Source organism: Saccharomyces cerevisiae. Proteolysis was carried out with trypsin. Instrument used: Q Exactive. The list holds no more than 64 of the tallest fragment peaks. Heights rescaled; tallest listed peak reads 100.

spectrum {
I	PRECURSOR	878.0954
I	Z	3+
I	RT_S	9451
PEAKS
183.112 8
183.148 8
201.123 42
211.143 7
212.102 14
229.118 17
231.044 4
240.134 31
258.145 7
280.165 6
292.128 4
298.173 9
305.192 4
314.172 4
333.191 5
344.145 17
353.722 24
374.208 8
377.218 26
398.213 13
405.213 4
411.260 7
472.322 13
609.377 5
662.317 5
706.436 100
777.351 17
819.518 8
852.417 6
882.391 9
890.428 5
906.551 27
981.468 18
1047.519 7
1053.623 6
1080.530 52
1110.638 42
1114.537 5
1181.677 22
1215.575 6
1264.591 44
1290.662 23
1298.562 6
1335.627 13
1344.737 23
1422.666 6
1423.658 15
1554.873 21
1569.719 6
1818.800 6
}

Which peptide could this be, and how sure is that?
VTGFPSLITM[Oxidation]FSAPNYLDTYHNK 0.99

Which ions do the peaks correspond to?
{"y3+": 398.213, "y5+": 662.317, "y6+": 777.351, "y7+": 890.428, "y10+": 1264.591, "y11+": 1335.627, "y12+": 1422.666, "y13+": 1569.719, "y19++": 1114.537, "b2+": 201.123, "b3+": 258.145, "b4+": 405.213, "b2-H2O+": 183.112, "b3-H2O+": 240.134, "a4+": 377.218, "internal PSL-H2O": 280.165, "internal PSL": 298.173, "internal PSLI": 411.260}

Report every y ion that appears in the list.
y3, y5, y6, y7, y10, y11, y12, y13 and y19.